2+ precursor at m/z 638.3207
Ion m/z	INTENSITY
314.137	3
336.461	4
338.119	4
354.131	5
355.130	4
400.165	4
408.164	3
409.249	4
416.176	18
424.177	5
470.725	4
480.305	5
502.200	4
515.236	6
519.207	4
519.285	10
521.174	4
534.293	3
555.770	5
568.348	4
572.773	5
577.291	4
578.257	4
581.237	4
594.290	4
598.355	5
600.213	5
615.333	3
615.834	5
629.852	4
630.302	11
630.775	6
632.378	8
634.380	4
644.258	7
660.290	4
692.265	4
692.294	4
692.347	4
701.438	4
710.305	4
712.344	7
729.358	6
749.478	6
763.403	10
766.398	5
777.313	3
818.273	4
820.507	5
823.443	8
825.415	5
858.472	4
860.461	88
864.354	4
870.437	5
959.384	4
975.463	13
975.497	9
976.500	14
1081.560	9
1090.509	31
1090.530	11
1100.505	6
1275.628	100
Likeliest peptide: (+57.02)-KDDPMLLSSGR, 60%; alternatively K(+57.02)DDPMLLSSGR, 25%
These differ only in where the modification sits.
From protein: Protein-L-isoaspartate(D-aspartate) O-methyltransferase (Pcmt1, P23506); Position in protein: 125-135; Organism: Mus musculus
Explained peaks under the best match: [(416.176, "b3"), (470.725, "b8-NH3++"), (519.285, "y5"), (632.378, "y6"), (763.403, "y7"), (860.461, "y8"), (870.437, "b7"), (975.497, "y9"), (1090.530, "y10"), (1275.628, "precursor")]

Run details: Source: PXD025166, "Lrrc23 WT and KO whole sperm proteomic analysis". The specimen is from Mus musculus. The sample: material: sperm; genotype: Lrrc23 knockout; extract: urea lysate, trypsin digest. Proteolysis: trypsin. The experiment used timsTOF Pro as its mass spectrometer.